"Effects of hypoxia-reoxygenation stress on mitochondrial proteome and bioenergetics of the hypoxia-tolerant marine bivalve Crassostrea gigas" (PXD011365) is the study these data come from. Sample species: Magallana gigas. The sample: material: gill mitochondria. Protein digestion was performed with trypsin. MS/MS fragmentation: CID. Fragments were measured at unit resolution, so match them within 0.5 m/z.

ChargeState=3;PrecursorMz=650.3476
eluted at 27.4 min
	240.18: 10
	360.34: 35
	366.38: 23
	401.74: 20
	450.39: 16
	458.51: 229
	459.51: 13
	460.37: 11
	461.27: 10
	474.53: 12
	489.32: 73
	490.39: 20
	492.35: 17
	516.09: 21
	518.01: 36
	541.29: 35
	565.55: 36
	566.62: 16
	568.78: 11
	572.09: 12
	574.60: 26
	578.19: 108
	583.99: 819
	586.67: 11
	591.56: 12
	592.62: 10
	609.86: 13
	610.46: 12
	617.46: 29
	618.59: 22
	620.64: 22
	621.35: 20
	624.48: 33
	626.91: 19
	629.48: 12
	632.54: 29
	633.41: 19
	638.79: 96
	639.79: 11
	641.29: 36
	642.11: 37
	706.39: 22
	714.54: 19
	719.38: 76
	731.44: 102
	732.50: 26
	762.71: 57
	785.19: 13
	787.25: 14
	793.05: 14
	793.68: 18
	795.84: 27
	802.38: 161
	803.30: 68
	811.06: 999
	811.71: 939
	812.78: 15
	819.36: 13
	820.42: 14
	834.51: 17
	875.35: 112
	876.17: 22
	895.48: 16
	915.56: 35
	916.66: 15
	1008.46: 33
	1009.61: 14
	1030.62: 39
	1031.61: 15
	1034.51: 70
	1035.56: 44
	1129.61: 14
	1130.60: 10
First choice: AEKPSHGIVDIANKENAR
Estimated probability: 0.99
Runners-up: none in contention
Modified residues: none
Molecular formula: C82H137N27O28
Monoisotopic mass: 1948.0126 Da
Matched intensity: 60%
Bond coverage: 10 of 17
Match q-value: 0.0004
Measured neutral mass: 1948.021 Da
Peaks accounted for:
  360.34 y(3)
  366.38 y(6)^2
  458.51 y(8)^2
  489.32 y(4)
  490.39 y(4) 13C
  516.09 y(9)^2
  518.01 b(10)^2
  574.60 b(11)^2
  583.99 y(16)^3
  617.46 y(5)
  731.44 y(6)
  732.50 y(6) 13C
  762.71 y(14)^2
  802.38 y(7)
  803.30 y(7) 13C
  811.06 y(15)^2
  875.35 y(16)^2
  915.56 y(8)
  916.66 y(8) 13C
  1030.62 y(9)
  1031.61 y(9) 13C
  1034.51 b(10)
  1035.56 b(10) 13C